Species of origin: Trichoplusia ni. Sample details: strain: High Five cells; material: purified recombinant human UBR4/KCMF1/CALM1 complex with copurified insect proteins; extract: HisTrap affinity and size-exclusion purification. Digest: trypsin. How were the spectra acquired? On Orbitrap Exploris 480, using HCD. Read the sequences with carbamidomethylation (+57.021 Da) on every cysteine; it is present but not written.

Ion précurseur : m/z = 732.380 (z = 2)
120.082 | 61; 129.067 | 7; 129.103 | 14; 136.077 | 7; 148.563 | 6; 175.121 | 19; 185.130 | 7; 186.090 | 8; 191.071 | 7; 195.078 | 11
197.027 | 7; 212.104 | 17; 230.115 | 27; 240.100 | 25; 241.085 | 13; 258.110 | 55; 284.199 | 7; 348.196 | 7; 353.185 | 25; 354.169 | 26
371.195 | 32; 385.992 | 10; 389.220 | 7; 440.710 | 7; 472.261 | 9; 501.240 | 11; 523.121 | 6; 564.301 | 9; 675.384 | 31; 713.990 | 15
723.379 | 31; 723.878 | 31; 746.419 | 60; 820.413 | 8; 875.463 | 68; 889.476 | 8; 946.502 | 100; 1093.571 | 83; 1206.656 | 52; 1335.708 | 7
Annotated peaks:
y9: 946.502
y10: 1093.571
y8: 875.463
imm(F): 120.082
y7: 746.419
b2: 258.110
y11: 1206.656
b3: 371.195
precursor-H2O^2+i: 723.878
y6: 675.384
precursor-H2O^2: 723.379
a2: 230.115
b3-NH3: 354.169
b3-H2O: 353.185
b2-H2O: 240.100
y1: 175.121
b2-NH3: 241.085
b4-NH3: 501.240
int. LA: 185.130
y12: 1335.708
Interpretation: QELFAEASTQLAR
Conf.: firm, 99%
Other candidates: none in contention
Elemental formula: C63H102N18O22 | Calculated mass: 1462.7416 Da | Intensity explained: 81% | Cleavages seen: 8 of 12 | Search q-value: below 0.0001 | From protein: EIF-2-alpha kinase activator GCN1 (LOC113504678, A0A7E5WRW0) | Location: 381-393 | Species: Trichoplusia ni | Observed mass: 1462.745 Da | Residues the ladder does not order: S8-A12